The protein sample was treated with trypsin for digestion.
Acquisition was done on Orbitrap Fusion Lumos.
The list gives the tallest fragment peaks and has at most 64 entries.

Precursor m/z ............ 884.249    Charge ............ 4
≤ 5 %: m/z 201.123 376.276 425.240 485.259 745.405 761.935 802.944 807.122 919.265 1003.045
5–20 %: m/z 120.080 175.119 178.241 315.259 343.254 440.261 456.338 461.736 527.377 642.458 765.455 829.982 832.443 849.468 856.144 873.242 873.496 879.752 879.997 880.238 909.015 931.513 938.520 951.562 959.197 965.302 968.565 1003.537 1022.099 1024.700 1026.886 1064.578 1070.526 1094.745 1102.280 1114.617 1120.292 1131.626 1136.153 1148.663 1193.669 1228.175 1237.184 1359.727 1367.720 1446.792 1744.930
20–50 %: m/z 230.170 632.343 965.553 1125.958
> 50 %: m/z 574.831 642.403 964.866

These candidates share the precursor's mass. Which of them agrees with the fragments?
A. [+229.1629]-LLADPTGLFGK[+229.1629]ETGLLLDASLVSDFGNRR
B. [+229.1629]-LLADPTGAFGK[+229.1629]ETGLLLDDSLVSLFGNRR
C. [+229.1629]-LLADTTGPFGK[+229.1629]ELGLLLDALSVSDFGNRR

Chosen: B ([+229.1629]-LLADPTGAFGK[+229.1629]ETGLLLDDSLVSLFGNRR). In terms of matched b and y ions, the counts are 9 for A, 28 for B and 9 for C.

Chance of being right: 99%
Peak identities:
175.119,y1 +R
849.468,y7
425.240,y7++
1148.663,y10 +SLV
574.831,y10++
632.343,y11++ +D
802.944,y14++ +LLD
938.520,y17++ +TGL
1003.045,y18++ +E
807.122,y20+++ +GK[+229.1629]
856.144,y21+++ +F
1446.792,y25++
964.866,y25+++
1026.886,y27+++ +AD
1064.578,y28+++ +L
343.254,b1 +[+229.1629]-L
456.338,b2 +L
527.377,b3 +A
642.403,b4 +D
968.565,b8
765.455,b11++ +FGK[+229.1629]
829.982,b12++ +E
909.015,b14++ +TG
965.553,b15++ +L
1022.099,b16++ +L
1136.153,b18++ +LD
1193.669,b19++ +D
1237.184,b20++ +S
485.259,y4-NH3
745.405,y6-NH3
832.443,y7-NH3
931.513,y8-NH3
1131.626,y10-NH3
1228.175,b20-H2O++
315.259,a1
879.752,prec-H2O++++
879.997,prec-NH3++++
201.123,int SL
120.080,imm(F)
230.170,intact tag